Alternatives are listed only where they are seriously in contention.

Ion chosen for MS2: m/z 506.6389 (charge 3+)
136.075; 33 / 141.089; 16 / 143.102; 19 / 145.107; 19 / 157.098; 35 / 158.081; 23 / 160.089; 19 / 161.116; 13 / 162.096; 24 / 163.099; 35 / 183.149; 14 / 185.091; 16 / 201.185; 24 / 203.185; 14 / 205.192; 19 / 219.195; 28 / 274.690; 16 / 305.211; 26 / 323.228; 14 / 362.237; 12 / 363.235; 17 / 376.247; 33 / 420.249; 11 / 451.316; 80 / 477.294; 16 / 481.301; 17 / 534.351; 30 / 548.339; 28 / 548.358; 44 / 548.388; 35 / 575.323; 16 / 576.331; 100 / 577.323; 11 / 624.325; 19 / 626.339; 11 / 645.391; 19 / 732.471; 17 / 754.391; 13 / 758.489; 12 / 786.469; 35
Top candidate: [+304.2054]-AEAPLPSPK[+304.2054]
Probability: 0.95
Calculated mass: 1516.9075 Da; Precursor mass error: -8.3 ppm; Share of listed intensity explained: 34%; Cleavages seen: 5 of 8; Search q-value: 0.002; Protein: AHNAK nucleoprotein (AHNAK, A0ABI8ARF9); Protein positions: 5015-5023; Residues the ladder does not order: E2-A3, P4-L5, P6-S7
Marked peaks:
136.075; 33 "n/a" / 141.089; 16 "n/a" / 143.102; 19 "n/a" / 145.107; 19 "n/a" / 157.098; 35 "n/a" / 158.081; 23 "n/a" / 160.089; 19 "n/a" / 161.116; 13 "n/a" / 162.096; 24 "n/a" / 163.099; 35 "n/a" / 183.149; 14 "n/a" / 185.091; 16 "n/a" / 201.185; 24 "n/a" / 203.185; 14 "n/a" / 205.192; 19 "n/a" / 219.195; 28 "n/a" / 274.690; 16 "y2++" / 305.211; 26 "cleaved tag" / 323.228; 14 "n/a" / 362.237; 12 "n/a" / 363.235; 17 "n/a" / 376.247; 33 "b1" / 420.249; 11 "n/a" / 451.316; 80 "y1" / 477.294; 16 "a2" / 481.301; 17 "n/a" / 534.351; 30 "n/a" / 548.339; 28 "a3" / 548.358; 44 "n/a" / 548.388; 35 "n/a" / 575.323; 16 "n/a" / 576.331; 100 "b3" / 577.323; 11 "n/a" / 624.325; 19 "n/a" / 626.339; 11 "n/a" / 645.391; 19 "n/a" / 732.471; 17 "n/a" / 754.391; 13 "n/a" / 758.489; 12 "n/a" / 786.469; 35 "b5"

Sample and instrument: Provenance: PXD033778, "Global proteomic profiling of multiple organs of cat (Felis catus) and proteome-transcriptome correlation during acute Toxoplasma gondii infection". The origin of the sample is Felis catus. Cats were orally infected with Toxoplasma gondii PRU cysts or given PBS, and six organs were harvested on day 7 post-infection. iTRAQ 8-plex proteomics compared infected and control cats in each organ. Conditions of this sample: time: 7 days post-infection. Proteolytic enzyme: trypsin. MS instrument: TripleTOF 5600.